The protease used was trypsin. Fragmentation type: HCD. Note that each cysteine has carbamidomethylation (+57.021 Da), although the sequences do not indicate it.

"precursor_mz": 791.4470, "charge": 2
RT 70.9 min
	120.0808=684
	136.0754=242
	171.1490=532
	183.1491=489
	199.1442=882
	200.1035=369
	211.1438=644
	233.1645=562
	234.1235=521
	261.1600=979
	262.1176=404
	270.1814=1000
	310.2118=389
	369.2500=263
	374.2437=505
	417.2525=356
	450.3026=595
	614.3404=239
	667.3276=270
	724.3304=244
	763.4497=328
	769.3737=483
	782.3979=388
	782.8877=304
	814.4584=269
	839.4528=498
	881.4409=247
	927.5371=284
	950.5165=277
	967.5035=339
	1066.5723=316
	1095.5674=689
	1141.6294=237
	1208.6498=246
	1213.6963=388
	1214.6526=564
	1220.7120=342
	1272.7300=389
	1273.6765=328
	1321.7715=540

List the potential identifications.
VVAVFVQGPAWQFK(+6)
Reliability: almost certain
Alternative assignments: none found

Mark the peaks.
imm(F) (120.0808); a2 (171.1490); b2 (199.1442); b3 (270.1814); b4 (369.2500); int VAVF (417.2525); y4 (614.3404); y7 (839.4528); y8 (967.5035); y9 (1066.5723)

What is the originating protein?
Parafibromin (CDC73, Q6P1J9), residues 442 to 455.

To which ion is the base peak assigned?
m/z: 270.1814 | Ion: b3 | Description: the first 3 residues (VVA), charge 1+

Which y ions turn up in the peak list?
y4, y7, y8 and y9.

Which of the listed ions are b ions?
b2, b3 and b4.